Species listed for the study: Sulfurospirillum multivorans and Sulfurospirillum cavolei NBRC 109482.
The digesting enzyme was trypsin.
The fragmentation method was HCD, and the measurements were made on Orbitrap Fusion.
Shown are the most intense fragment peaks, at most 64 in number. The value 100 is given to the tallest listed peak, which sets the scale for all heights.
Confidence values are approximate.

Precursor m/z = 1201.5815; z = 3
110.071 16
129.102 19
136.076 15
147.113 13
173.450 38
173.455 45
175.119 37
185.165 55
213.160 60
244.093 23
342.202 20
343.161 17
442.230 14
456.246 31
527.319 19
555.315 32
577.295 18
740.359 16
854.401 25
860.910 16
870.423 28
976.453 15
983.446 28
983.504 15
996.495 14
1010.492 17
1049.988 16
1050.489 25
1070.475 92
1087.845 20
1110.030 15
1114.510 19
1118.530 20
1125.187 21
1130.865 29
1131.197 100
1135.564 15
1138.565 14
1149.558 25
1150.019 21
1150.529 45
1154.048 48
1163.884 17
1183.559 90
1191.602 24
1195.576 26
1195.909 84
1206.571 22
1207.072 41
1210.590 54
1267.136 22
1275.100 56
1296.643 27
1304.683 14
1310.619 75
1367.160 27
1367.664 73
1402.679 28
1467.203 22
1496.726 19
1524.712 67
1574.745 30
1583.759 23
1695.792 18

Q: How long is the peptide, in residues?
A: Length: 33 residues.

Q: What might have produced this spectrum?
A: IVENVDEAIAHIAEFGSSHSEAILSENYTTAER, 0.99

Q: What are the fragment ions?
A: 175.119 -> y1, 577.295 -> y5, 740.359 -> y6, 854.401 -> y7, 983.446 -> y8, 1070.475 -> y9, 1183.559 -> y10, 1296.643 -> y11, 1496.726 -> y13, 1583.759 -> y14, 860.910 -> y15++, 976.453 -> y18++, 1049.988 -> y19++, 1114.510 -> y20++, 1150.019 -> y21++, 1206.571 -> y22++, 1275.100 -> y23++, 1310.619 -> y24++, 1367.160 -> y25++, 1402.679 -> y26++, 1467.203 -> y27++, 1524.712 -> y28++, 1087.845 -> y30+++, 1695.792 -> y31++, 1130.865 -> y31+++, 1163.884 -> y32+++, 213.160 -> b2, 342.202 -> b3, 456.246 -> b4, 555.315 -> b5, 870.423 -> b8, 983.504 -> b9, 1191.602 -> b11, 1304.683 -> b12, 1010.492 -> b19++, 1118.530 -> b21++, 1154.048 -> b22++, 1210.590 -> b23++, 1267.136 -> b24++, 185.165 -> a2, 527.319 -> a5, 1195.576 -> parent-H2O+++, 1195.909 -> parent-NH3+++, 244.093 -> EN internal, 343.161 -> VEN internal, 442.230 -> VENV internal, 110.071 -> imm. H, 136.076 -> imm. Y, 1050.489 -> y19++ M+1, 1131.197 -> y31+++ M+1, 1150.529 -> y21++ M+1, 1207.072 -> y22++ M+1, 1367.664 -> y25++ M+1